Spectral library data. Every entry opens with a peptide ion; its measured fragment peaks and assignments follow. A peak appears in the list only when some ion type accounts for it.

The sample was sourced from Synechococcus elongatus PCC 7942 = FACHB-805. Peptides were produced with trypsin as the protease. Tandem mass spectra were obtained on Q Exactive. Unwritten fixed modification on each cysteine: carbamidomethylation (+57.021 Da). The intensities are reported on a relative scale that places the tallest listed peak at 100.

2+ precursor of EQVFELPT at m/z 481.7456
101.07 <3.1> imm(Q)
102.06 <11.4> a(1)
120.07 <3.1> y(1)
120.08 <30.0> imm(F)
199.11 <17.3> y(2)-18
215.14 <4.1> int EL-28
217.12 <100.0> y(2)
219.15 <10.6> int VF-28
228.13 <1.7> int QV
230.11 <5.8> a(2)
240.10 <30.7> b(2)-18
241.08 <4.7> b(2)-17
243.13 <6.0> int EL
247.14 <13.2> int VF
249.12 <5.8> int FE-28
258.11 <20.9> b(2)
277.12 <23.5> int FE
312.19 <4.1> y(3)-18
339.17 <20.6> b(3)-18
357.18 <8.3> b(3)
376.19 <9.5> int VFE
390.20 <4.9> int FEL
486.23 <3.6> b(4)-18
ID confidence: 95%

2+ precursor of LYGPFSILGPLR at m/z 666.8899
120.08 <59.9> imm(F)
127.09 <26.7> int GP-28
136.08 <100.0> imm(Y)
143.12 <6.8> int LG-28
155.08 <41.8> int GP
171.11 <8.4> int LG
175.12 <21.5> y(1)
217.13 <32.2> int PF-28
245.13 <11.4> int PF
249.16 <62.5> a(2)
277.15 <15.9> b(2)
302.15 <11.5> int GPF
332.16 <7.6> int PFS
368.23 <4.0> y(3)-17
385.26 <10.7> y(3)
425.25 <10.8> y(4)-17
442.28 <56.7> y(4)
555.36 <55.2> y(5)
755.48 <57.1> y(7)
902.54 <24.3> y(8)
999.60 <20.2> y(9)
1056.62 <65.8> y(10)
ID confidence: 99%

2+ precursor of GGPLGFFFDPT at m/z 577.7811
120.08 <69.4> imm(F)
183.15 <24.8> int PL-28
185.09 <8.5> int DP-28
199.11 <15.8> y(2)-18
205.10 <7.2> int GF
211.14 <8.7> int PL
212.10 <34.1> b(3)
213.09 <11.5> int DP
217.12 <100.0> y(2)
267.15 <13.0> int FF-28
268.17 <7.2> int GPL
295.14 <9.3> int FF
314.13 <10.1> y(3)-18
332.14 <8.4> y(3)
352.16 <8.2> int GFF
354.21 <7.8> a(5)
382.21 <6.6> b(5)
410.17 <11.4> int FFD
529.28 <5.7> b(6)
ID confidence: 99%

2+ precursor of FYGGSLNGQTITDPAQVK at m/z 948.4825
101.07 <10.7> imm(Q)
120.08 <43.0> imm(F)
129.10 <8.0> y(1)-18
130.09 <5.4> y(1)-17
136.08 <44.8> imm(Y)
147.11 <7.7> y(1)
173.13 <5.1> int SL-28
201.12 <5.9> int SL
202.08 <4.8> int GGS
212.10 <14.0> int QT-18
213.09 <5.4> int DP
221.09 <2.9> int YG
228.13 <7.9> int LN
230.11 <5.4> int QT
246.18 <6.9> y(2)
283.14 <31.8> a(2)
297.16 <35.8> int PAQ
311.14 <6.6> b(2)
315.17 <5.9> int SLN
356.23 <6.7> y(3)-18
357.21 <8.7> y(3)-17
374.24 <6.4> y(3)
396.22 <13.6> int PAQV
412.18 <6.2> int DPAQ
445.28 <6.5> y(4)
525.30 <5.4> y(5)-17
542.33 <100.0> y(5)
657.35 <4.7> y(6)
758.40 <15.8> y(7)
871.48 <7.0> y(8)
972.53 <12.4> y(9)
1157.62 <10.9> y(11)
1271.66 <8.2> y(12)
ID confidence: 99%